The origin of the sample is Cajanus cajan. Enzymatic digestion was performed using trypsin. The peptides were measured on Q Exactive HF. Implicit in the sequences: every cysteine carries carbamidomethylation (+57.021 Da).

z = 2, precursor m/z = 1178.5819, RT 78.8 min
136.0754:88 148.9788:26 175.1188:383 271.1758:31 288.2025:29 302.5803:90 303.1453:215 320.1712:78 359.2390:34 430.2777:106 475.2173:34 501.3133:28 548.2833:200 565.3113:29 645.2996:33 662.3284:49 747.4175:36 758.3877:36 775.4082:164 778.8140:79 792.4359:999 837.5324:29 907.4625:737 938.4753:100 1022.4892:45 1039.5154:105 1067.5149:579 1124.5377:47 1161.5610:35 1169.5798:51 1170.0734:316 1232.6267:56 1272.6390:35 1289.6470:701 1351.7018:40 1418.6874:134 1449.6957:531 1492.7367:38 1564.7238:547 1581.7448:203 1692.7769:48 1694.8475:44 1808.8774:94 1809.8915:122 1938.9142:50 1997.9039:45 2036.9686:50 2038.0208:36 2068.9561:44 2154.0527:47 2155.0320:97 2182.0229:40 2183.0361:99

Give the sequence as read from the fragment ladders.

The precursor ion (m/z 1178.5819, charge 2+) has a neutral mass of 2355.149 Da.

Reading the y ions from the C-terminus, with water plus a proton (19.018) as the start:
y1 175.1188: +156.1010 = R
y2 288.2025: +113.0837 = L/I
y3 359.2390: +71.0365 = A
y4 430.2777: +71.0387 = A
y5 501.3133: +71.0356 = A
y7 792.4359: +291.1226 = a gap that may be Q + Y (this step gives no order)
y8 907.4625: +115.0266 = D
y9 1022.4892: +115.0267 = D
y11 1232.6267: +210.1375 = a gap that may be L/I + P (this step gives no order)
y12 1289.6470: +57.0203 = G
y13 1418.6874: +129.0404 = E
y14 1581.7448: +163.0574 = Y
y15 1694.8475: +113.1027 = L/I
y16 1808.8774: +114.0299 = N
MH+ exceeds the last y ion by 547.28, corresponding to unidentified residues

b fragments, read from the N-terminus, starting with one proton (1.007):
b2 320.1712: +319.1639 = a gap that may be R + Y (this step gives no order)
b4 548.2833: +228.1121 = a gap that may be D + L/I, or E + V, or M + P (this step gives no order)
b5 662.3284: +114.0451 = N
b6 775.4082: +113.0798 = L/I
b7 938.4753: +163.0671 = Y
b8 1067.5149: +129.0396 = E
b9 1124.5377: +57.0228 = G
b ion 1449.6957: +325.1580 = unidentified residues
b ion 1564.7238: +115.0281 = D
b ion 1692.7769: +128.0531 = Q
b ion 1997.9039: +305.1270 = unidentified residues
b ion 2068.9561: +71.0522 = A
b ion 2182.0229: +113.0668 = L/I
Between the last b ion and the whole peptide (MH+ - H2O): 156.12 = R

Joining the ladders at b 1692.7769 and y 501.3133: 163.07 = Y

Putting the steps together: [319.1639][228.1121]NLYEG[210.1375]DDQYAAALR. This is not a full sequence. Each L may be isoleucine.

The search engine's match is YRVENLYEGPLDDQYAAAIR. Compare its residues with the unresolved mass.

Gap 319.1639 -> YR (319.164)
Gap 228.1121 -> VE (228.111)
Gap 210.1375 -> PL (210.137)
The whole peptide comes to 2355.150 Da, against 2355.149 measured.

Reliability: 0.99
Peaks accounted for: [(175.12, "y1 +R"), (288.20, "y2 +I"), (359.24, "y3 +A"), (430.28, "y4 +A"), (501.31, "y5 +A"), (792.44, "y7 +QY"), (907.46, "y8 +D"), (1022.49, "y9 +D"), (1232.63, "y11 +PL"), (1289.65, "y12 +G"), (1418.69, "y13 +E"), (1581.74, "y14 +Y"), (1694.85, "y15 +L"), (1808.88, "y16 +N"), (320.17, "b2 +YR"), (548.28, "b4 +VE"), (662.33, "b5 +N"), (775.41, "b6 +L"), (938.48, "b7 +Y"), (1067.51, "b8 +E"), (1124.54, "b9 +G"), (1449.70, "b12 +PLD"), (1564.72, "b13 +D"), (1692.78, "b14 +Q"), (1997.90, "b17 +YAA"), (2068.96, "b18 +A"), (2182.02, "b19 +I"), (271.18, "y2-17"), (303.15, "b2-17"), (645.30, "b5-17"), (758.39, "b6-17"), (747.42, "a6"), (1039.52, "a8"), (2154.05, "a19"), (1169.58, "precursor-18^2"), (1170.07, "precursor-17^2"), (136.08, "immonium Y"), (1809.89, "y16 M+1"), (2183.04, "b19 M+1")]